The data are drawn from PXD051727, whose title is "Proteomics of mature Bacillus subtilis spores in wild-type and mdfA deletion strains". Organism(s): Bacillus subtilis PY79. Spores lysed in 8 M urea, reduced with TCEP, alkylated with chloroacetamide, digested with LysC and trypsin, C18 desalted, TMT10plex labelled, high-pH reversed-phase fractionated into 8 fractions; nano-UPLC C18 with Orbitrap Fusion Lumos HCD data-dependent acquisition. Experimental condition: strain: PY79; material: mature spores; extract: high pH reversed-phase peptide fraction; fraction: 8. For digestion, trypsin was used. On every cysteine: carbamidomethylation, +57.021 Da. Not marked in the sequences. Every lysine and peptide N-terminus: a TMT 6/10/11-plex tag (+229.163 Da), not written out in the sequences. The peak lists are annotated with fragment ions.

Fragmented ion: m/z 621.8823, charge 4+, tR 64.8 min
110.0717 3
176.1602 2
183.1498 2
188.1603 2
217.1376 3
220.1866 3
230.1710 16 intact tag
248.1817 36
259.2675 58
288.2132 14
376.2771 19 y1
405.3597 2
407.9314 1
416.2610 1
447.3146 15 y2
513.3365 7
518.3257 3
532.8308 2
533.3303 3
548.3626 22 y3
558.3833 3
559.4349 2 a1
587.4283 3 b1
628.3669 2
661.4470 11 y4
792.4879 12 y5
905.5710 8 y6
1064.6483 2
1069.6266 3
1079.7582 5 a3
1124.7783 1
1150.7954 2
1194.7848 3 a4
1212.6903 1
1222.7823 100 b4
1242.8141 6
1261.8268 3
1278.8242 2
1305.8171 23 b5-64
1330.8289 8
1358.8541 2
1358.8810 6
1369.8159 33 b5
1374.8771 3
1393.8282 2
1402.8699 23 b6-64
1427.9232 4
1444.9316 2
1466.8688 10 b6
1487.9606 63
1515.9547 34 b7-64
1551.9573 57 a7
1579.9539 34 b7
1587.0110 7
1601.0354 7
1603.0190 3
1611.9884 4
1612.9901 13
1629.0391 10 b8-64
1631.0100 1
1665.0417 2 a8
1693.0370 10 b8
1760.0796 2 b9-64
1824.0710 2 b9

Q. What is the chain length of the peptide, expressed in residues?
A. It contains 13 residues.

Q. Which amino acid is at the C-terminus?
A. Residue: lysine (K).

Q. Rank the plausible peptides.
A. KKYDM(ox)PIIMLTAK (99%)

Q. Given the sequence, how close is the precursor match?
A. The m/z should be 621.8830 in theory, so the error is -1.2 ppm.

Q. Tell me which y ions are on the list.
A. y1, y2, y3, y4, y5 and y6.

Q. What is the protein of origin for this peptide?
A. Transcriptional regulatory protein WalR (walR, P37478), residues 70 to 82.

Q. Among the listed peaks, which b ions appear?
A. b1, b4, b5, b6, b7, b8 and b9.